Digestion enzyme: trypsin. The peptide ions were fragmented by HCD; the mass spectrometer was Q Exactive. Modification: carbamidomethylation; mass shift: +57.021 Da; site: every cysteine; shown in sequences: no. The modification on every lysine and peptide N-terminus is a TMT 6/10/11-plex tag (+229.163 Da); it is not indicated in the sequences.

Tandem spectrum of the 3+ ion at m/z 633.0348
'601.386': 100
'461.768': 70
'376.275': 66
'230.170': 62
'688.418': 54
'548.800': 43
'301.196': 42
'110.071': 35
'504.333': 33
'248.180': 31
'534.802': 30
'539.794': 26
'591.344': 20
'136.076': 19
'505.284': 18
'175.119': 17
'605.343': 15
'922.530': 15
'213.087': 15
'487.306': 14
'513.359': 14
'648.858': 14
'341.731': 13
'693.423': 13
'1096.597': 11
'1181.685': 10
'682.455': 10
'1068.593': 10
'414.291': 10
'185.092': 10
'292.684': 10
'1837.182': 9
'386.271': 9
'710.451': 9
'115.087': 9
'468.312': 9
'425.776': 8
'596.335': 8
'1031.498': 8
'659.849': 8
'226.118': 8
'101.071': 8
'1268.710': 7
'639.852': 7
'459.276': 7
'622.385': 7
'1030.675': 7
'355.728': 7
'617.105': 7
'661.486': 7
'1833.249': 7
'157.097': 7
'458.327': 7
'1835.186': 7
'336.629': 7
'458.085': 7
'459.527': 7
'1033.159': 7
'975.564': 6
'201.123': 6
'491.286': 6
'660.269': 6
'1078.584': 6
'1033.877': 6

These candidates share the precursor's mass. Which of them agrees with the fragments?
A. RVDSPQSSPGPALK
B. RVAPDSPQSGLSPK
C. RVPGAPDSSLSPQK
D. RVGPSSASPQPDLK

Selected: C, RVPGAPDSSLSPQK. b and y ions with a match: 2 for A, 2 for B, 16 for C and 4 for D.

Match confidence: almost certain
Annotated peaks: 376.275 -> y1; 504.333 -> y2; 601.386 -> y3; 301.196 -> y3²⁺; 688.418 -> y4; 975.564 -> y7; 386.271 -> b1; 710.451 -> b5; 355.728 -> b5²⁺; 922.530 -> b7; 461.768 -> b7²⁺; 505.284 -> b8²⁺; 1096.597 -> b9; 548.800 -> b9²⁺; 605.343 -> b10²⁺; 648.858 -> b11²⁺; 487.306 -> y2-NH3; 292.684 -> y3-NH3²⁺; 468.312 -> b2-NH3; 622.385 -> b4-NH3; 693.423 -> b5-NH3; 1078.584 -> b9-H2O; 539.794 -> b9-H2O²⁺; 596.335 -> b10-H2O²⁺; 639.852 -> b11-H2O²⁺; 682.455 -> a5; 1068.593 -> a9; 157.097 -> internal SP-CO; 185.092 -> internal SP; 201.123 -> internal SL; 213.087 -> internal PD; 226.118 -> internal PQ; 101.071 -> Q immonium; 230.170 -> intact tag